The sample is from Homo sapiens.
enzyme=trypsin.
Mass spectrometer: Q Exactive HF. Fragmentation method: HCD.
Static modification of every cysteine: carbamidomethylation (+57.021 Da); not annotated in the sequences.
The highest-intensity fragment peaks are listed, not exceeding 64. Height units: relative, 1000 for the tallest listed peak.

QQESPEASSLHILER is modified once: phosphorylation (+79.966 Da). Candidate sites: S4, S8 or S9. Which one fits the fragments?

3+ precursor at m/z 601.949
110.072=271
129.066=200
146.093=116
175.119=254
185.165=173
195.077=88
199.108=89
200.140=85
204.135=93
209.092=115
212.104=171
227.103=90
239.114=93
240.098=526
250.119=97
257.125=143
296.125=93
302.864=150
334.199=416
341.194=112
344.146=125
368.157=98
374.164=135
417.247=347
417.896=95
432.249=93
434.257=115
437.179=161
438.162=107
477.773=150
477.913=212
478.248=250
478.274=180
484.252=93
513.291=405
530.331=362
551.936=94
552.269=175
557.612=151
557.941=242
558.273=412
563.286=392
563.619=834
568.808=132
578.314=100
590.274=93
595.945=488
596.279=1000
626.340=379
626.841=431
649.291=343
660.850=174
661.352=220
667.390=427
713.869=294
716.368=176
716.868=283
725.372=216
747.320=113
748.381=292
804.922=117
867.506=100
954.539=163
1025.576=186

y9^2+ at 513.291, y11^2+ at 626.340 and y9 at 1025.576: consistent with S4, not with S8. Ion evidence (y9^2+ at 513.291, y11^2+ at 626.340 and y9 at 1025.576) fits S4, not S9. Modification site S4, peptide QQES[Phospho]PEASSLHILER.

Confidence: confident
Peaks accounted for:
imm(H)	110.072
y1	175.119
int. PE-CO	199.108
int. PE-H2O	209.092
int. PE	227.103
b2-H2O	239.114
b2-NH3	240.098
b2	257.125
y5^2+	334.199
b3-H2O	368.157
y3	417.247
y7^2+	434.257
y8^2+	477.773
y8^2+ iso1	478.274
y9^2+	513.291
y4	530.331
y10-H2O^2+	568.808
precursor-H2O^3+	595.945
precursor-NH3^3+	596.279
y11^2+	626.340
y11^2+ iso1	626.841
y12-H3PO4^2+	660.850
y12-H3PO4^2+ iso1	661.352
y5	667.390
y13-H3PO4^2+	725.372
y7	867.506
y8	954.539
y9	1025.576